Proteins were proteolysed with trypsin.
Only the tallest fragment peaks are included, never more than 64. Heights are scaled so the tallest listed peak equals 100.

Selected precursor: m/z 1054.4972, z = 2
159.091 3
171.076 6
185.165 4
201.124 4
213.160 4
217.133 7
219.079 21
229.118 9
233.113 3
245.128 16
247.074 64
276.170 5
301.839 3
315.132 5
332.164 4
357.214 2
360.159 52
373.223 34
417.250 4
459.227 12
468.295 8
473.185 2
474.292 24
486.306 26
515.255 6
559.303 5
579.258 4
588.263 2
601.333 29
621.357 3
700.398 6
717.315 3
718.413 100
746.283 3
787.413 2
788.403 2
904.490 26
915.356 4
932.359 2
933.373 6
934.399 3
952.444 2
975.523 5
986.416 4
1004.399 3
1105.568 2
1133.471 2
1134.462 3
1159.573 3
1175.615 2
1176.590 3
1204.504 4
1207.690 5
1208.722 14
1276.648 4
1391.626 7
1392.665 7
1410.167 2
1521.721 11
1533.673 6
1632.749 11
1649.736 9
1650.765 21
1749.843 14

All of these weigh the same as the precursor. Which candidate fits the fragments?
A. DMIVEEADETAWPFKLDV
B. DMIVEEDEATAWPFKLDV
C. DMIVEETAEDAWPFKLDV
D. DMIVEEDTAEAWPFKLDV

Result: D, DMIVEEDTAEAWPFKLDV. b and y ions that find a matching peak: 13 for A, 14 for B, 13 for C and 16 for D.

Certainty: very high
Ion assignments: 159.091: imm W, 185.165: IV-CO internal, 201.124: VE-CO internal, 213.160: IV internal, 217.133: PF-CO internal, 219.079: a2+, 229.118: VE internal, 233.113: y2+, 245.128: PF internal, 247.074: b2+, 276.170: FK internal, 332.164: a3+, 357.214: KLD internal, 360.159: b3+, 373.223: PFK internal, 459.227: b4+, 473.185: VEED internal, 474.292: y4+, 486.306: PFKL internal, 559.303: WPFK internal, 588.263: b5+, 601.333: PFKLD internal, 621.357: y5+, 700.398: y6-H2O+, 717.315: b6+, 718.413: y6+, 904.490: y7+, 933.373: b8+, 975.523: y8+, 986.416: b9-H2O+, 1133.471: b10+, 1175.615: y10+, 1204.504: b11+, 1276.648: y11+, 1632.749: y14-NH3+